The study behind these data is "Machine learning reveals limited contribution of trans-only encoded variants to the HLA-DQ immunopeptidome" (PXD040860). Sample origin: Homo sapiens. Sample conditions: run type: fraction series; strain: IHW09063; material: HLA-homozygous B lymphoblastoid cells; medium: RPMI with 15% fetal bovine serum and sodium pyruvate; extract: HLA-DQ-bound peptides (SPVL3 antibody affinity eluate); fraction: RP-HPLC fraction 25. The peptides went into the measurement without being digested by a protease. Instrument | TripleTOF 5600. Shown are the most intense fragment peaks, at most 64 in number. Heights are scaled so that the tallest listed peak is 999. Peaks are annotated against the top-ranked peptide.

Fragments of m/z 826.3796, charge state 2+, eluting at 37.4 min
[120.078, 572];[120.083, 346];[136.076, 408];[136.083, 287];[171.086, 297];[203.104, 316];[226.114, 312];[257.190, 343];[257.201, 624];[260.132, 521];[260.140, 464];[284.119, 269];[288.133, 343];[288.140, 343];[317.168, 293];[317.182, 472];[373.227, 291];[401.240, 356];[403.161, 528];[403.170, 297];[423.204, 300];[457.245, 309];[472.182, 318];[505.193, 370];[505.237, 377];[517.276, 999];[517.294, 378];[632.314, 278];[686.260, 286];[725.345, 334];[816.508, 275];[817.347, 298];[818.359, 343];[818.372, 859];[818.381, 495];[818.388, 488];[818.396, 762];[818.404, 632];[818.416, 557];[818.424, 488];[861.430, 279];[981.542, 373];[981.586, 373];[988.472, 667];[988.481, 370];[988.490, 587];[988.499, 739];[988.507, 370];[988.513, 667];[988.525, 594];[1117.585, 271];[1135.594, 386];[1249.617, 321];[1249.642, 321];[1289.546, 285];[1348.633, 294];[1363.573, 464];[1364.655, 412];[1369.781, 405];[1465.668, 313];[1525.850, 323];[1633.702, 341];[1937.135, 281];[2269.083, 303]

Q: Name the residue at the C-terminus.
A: That is aspartate (D).

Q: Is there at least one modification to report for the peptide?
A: No, nothing to report.

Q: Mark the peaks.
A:
517.28	y4
632.31	y5
818.38	y6
988.48	y8
1135.59	y9
1249.62	y10
1364.66	y11
288.13	b2
403.16	b3
457.25	y7-H2O++
1117.59	y9-H2O
260.14	a2
817.35	precursor-H2O++
120.08	immonium F

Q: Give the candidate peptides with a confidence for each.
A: TWDNFGIWDNRID
Reliability: 99%

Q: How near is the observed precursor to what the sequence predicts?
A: The calculated m/z comes out at 826.3786, for an error of +1.2 ppm.